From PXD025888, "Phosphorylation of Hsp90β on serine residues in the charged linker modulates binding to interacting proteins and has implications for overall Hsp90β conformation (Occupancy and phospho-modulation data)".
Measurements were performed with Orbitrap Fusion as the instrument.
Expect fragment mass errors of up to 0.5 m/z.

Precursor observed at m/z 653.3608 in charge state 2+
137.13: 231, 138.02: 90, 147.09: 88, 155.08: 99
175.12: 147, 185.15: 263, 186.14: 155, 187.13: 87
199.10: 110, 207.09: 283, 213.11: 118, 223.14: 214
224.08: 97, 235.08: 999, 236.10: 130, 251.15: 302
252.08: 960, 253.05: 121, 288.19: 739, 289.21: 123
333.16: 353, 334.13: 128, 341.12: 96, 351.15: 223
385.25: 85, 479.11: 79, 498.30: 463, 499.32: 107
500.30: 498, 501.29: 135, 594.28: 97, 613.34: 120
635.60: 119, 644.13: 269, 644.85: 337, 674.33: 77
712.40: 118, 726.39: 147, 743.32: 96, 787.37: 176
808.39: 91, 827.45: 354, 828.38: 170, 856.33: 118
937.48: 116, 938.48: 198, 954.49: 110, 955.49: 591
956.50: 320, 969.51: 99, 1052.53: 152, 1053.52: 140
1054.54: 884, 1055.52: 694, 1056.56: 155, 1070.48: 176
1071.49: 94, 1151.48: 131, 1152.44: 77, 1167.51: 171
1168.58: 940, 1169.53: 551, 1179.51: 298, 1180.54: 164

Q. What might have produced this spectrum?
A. HNVQTLDIISR(+10.01)
Match confidence: 0.99
Could also be: none

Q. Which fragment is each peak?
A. 185.15: y1+, 385.25: y3+, 498.30: y4+, 613.34: y5+, 726.39: y6+, 827.45: y7+, 955.49: y8+, 1054.54: y9+, 1168.58: y10+, 252.08: b2+, 351.15: b3+, 479.11: b4+, 808.39: b7+, 937.48: y8-H2O+, 938.48: y8-NH3+, 235.08: b2-NH3+, 333.16: b3-H2O+, 499.32: y4+ 13C, 828.38: y7+ 13C, 956.50: y8+ 13C, 1055.52: y9+ 13C, 1169.53: y10+ 13C

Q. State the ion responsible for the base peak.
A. At m/z 235.08 the ion is b2-NH3+, which denotes the first 2 residues (HN), charge 1+ after loss of ammonia.

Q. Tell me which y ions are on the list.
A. y1, y3, y4, y5, y6, y7, y8, y9 and y10.

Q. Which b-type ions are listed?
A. b2, b3, b4 and b7.

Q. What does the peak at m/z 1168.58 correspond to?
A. m/z 1168.58 is identified as y10+, representing the last 10 residues (NVQTLDIISR), charge 1+.